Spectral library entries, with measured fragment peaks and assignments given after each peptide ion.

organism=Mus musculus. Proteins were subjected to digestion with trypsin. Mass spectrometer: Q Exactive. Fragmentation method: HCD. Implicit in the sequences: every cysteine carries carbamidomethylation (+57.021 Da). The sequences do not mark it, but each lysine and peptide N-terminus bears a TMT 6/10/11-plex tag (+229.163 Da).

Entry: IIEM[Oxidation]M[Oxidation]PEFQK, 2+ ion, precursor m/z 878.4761
230.1705:1.00 <whole tag>
814.4774:0.52
343.2547:0.44 <b1>
315.2598:0.32 <a1>
585.3821:0.29 <b3>
376.2762:0.24 <y1>
456.3391:0.21 <b2>
651.4039:0.16 <y3>
668.4191:0.14 <b4-CH4SO>
110.0718:0.13
504.3349:0.10 <y2>
428.3440:0.10 <a2>
751.4563:0.10
846.9789:0.10 <prec-CH4SO^2 13C>
960.5356:0.09 <y6-CH4SO>
671.3917:0.08
1285.7046:0.08
875.4825:0.08
846.4764:0.08 <prec-CH4SO^2>
742.4300:0.08
1043.5743:0.08
557.3876:0.08 <a3>
1472.8260:0.07
188.1600:0.07
1470.8221:0.06
176.1599:0.05
1172.6166:0.05
697.4463:0.04
732.4171:0.04 <b4>
542.3503:0.04
175.1568:0.04
186.1532:0.03
801.4669:0.03
771.4589:0.03
344.2129:0.03
227.1023:0.03
977.5563:0.03
504.2790:0.03
838.9655:0.03
173.1501:0.03
Est. probability: 99%

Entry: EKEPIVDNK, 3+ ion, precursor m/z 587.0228
230.1703:1.00 <whole tag>
490.3189:0.61 <y2>
423.2604:0.50 <b3^2>
514.3316:0.39
409.2631:0.39
471.7868:0.34 <b4^2>
605.3458:0.27 <y3>
801.4689:0.25
704.4138:0.23 <y4>
635.3765:0.23 <b7^2>
376.2758:0.22 <y1>
528.3293:0.21 <b5^2>
914.5508:0.20 <y6>
359.2126:0.16 <b1>
175.1191:0.14
561.2730:0.10
344.7416:0.10
188.1599:0.09
577.8636:0.09 <b6^2>
800.9686:0.09
358.7389:0.09 <b2^2>
845.5117:0.08 <b3>
110.0717:0.08
136.0759:0.08
688.3876:0.08
183.1493:0.07
176.1598:0.07
158.1178:0.07
184.1698:0.07
331.2181:0.07 <a1>
102.0919:0.07
687.3883:0.06 <y4-NH3>
284.1865:0.06
120.0811:0.06
829.3837:0.06
817.5081:0.06
173.1496:0.05
793.4606:0.05
186.1531:0.05
852.3932:0.05
Est. probability: 99%

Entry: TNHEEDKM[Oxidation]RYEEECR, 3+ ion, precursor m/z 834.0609
158.1179:1.00
335.1499:0.40 <y2>
188.1284:0.38
375.2494:0.27
813.0605:0.27
643.3218:0.22
955.4307:0.20 <b6>
230.1708:0.19 <whole tag>
142.0865:0.14
741.3726:0.14
807.0501:0.14
807.7183:0.14
202.1440:0.13
711.3585:0.13 <b4>
1141.0205:0.12
186.0763:0.08
116.0713:0.07
885.3430:0.07 <y6>
244.1545:0.07
347.2186:0.06
1131.5059:0.06
218.1392:0.06
464.1919:0.06 <y3>
144.1019:0.06
200.1283:0.05
331.2197:0.05 <b1>
175.1196:0.05 <y1>
445.2623:0.05 <b2>
801.3906:0.05
1872.2112:0.05
1891.1173:0.05
2089.6890:0.05
593.2352:0.05 <y4>
674.3759:0.05
798.8848:0.05
827.3929:0.05
554.3257:0.04 <a3>
333.2039:0.04
410.4430:0.04
1961.7120:0.04
Est. probability: 99%

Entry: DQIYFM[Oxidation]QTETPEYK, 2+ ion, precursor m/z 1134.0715
473.2556:1.00 <b2>
230.1702:0.75 <whole tag>
345.1971:0.73 <b1>
765.4341:0.59 <y4>
586.3394:0.56 <b3>
558.3448:0.41 <a3>
539.3388:0.38 <y2>
749.4021:0.38 <b4>
376.2757:0.37 <y1>
445.2608:0.28 <a2>
896.4712:0.19 <b5>
273.2123:0.19
721.4081:0.18 <a4>
866.4818:0.18 <y5>
868.4755:0.16 <a5>
362.2235:0.15
1102.5709:0.11 <prec-CH4SO^2 13C>
1308.6763:0.08
979.5092:0.08 <b6-CH4SO>
188.1599:0.07
996.5294:0.07 <y6 13C>
1102.0663:0.06 <prec-CH4SO^2>
176.1597:0.06
995.5181:0.06 <y6>
247.1965:0.06
120.0810:0.05 <F immonium>
1107.5637:0.05 <b7-CH4SO>
1307.6602:0.05 <y9-CH4SO>
1094.0591:0.05
136.0757:0.05 <Y immonium>
1455.7303:0.04 <y10-CH4SO 13C>
1454.7306:0.04 <y10-CH4SO>
1208.6157:0.04 <b8-CH4SO>
186.1529:0.04
822.4511:0.04
248.1806:0.03
173.1496:0.02
1439.7070:0.02
1097.5717:0.02
1080.5712:0.02
Est. probability: 99%